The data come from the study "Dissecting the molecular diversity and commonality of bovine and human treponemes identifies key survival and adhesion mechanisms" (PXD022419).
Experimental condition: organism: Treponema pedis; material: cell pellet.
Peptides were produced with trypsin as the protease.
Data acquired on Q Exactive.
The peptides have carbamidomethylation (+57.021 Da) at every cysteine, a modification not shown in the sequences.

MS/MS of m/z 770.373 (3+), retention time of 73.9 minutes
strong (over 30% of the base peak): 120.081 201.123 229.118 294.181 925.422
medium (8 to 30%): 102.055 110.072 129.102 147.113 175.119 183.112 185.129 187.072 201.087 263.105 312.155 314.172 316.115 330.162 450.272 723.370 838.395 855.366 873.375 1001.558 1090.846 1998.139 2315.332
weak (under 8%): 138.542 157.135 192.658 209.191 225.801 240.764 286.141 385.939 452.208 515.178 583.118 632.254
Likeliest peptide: DLTEGEEVVIAEVSDGSEGVFK 90%
Mods: none; Theoretical neutral mass: 2308.0958 Da; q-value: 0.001; From protein: Arginine dihydrolase ArgZ/ArgE-like C-terminal second subdomain domain-containing protein (TPE_0504, S5ZSD7); Position in protein: 81-102; Observed mass: 2308.097 Da
Annotation: 102.055: E immonium; 120.081: F immonium; 129.102: y1-H2O; 147.113: y1; 157.135: IA-CO internal; 185.129: IA internal; 187.072: EG internal; 201.087: AE internal; 201.123: a2; 229.118: b2; 286.141: EGV internal; 294.181: y2; 312.155: b3-H2O; 314.172: IAE internal; 316.115: EGE internal; 330.162: b3; 450.272: y4; 723.370: y7; 838.395: y8; 855.366: b8-H2O; 873.375: b8; 925.422: y9